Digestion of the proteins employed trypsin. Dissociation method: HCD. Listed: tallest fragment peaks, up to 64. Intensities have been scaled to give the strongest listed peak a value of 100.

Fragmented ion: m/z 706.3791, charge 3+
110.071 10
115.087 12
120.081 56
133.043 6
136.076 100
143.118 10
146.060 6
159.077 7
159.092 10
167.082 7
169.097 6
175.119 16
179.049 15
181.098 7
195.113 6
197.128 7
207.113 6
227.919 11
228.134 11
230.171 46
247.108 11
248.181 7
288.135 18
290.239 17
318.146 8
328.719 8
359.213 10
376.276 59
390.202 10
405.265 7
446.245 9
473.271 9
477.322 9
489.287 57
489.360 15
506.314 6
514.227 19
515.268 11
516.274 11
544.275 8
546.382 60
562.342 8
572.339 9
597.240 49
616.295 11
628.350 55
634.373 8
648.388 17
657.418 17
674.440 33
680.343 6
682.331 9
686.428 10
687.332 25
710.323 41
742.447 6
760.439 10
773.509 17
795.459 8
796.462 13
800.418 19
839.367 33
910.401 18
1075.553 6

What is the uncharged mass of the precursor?
The calculation (m/z − 1.00728) × 3 returns 2116.115 Da.

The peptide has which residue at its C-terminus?
Lysine (K).

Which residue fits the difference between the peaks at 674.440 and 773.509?
Difference 99.069, in line with valine (V) (residue mass 99.068).

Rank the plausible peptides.
1. (tmt)-ESC(triox)LEAYTGIVQGLK(tmt): 0.90

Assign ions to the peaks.
376.28 -> y1, 489.36 -> y2, 546.38 -> y3, 674.44 -> y4, 773.51 -> y5, 359.21 -> b1, 446.25 -> b2, 597.24 -> b3, 710.32 -> b4, 839.37 -> b5, 910.40 -> b6, 657.42 -> y4-NH3, 682.33 -> a4, 136.08 -> Y immonium, 230.17 -> whole tag

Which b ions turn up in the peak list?
b1, b2, b3, b4, b5 and b6.

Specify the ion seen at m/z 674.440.
m/z: 674.440 | Ion: y4 | Description: the last 4 residues (QGLK), charge 1+

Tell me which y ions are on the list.
y1, y2, y3, y4 and y5.